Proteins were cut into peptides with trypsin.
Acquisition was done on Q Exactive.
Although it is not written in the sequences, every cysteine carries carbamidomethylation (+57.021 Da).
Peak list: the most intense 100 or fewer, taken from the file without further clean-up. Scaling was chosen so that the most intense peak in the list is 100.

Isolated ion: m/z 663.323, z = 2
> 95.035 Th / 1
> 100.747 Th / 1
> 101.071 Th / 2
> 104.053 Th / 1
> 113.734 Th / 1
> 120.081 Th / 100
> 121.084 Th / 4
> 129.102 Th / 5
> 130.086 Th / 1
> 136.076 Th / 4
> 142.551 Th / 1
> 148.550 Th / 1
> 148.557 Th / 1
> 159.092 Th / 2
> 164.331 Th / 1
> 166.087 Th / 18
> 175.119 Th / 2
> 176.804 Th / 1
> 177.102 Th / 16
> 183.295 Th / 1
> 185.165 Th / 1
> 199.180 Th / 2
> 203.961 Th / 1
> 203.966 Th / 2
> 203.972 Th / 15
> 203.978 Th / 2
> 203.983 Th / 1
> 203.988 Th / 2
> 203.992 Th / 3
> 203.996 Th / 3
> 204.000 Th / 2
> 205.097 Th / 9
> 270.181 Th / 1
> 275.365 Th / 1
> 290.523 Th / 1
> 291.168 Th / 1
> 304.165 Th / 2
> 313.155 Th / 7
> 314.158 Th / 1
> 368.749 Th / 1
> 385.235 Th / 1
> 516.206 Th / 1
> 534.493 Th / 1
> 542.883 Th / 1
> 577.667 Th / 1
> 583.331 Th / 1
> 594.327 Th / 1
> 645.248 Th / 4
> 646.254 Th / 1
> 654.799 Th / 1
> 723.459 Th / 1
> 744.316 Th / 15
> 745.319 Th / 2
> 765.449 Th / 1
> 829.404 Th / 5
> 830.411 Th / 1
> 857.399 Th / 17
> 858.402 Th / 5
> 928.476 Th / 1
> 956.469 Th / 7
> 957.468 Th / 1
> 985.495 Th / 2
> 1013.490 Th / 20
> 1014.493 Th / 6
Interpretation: ERDDEVIVGFF, near certain, 99%
Explained intensity: 77%; Cleavages seen: 7 of 10; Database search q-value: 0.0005; Measured neutral mass: 1324.631 Da; Termini: one end was not made by the enzyme; Order not shown by the fragments: E1-D4
Peak assignments: 120.081 (imm F) | 121.084 (imm F iso1) | 166.087 (y1) | 177.102 (int GF-CO) | 205.097 (int GF) | 270.181 (int IVG) | 304.165 (int VGF) | 313.155 (y2) | 314.158 (y2 iso1) | 516.206 (b4) | 645.248 (b5) | 646.254 (b5 iso1) | 744.316 (b6) | 745.319 (b6 iso1) | 829.404 (a7) | 830.411 (a7 iso1) | 857.399 (b7) | 858.402 (b7 iso1) | 928.476 (a8) | 956.469 (b8) | 957.468 (b8 iso1) | 985.495 (a9) | 1013.490 (b9) | 1014.493 (b9 iso1)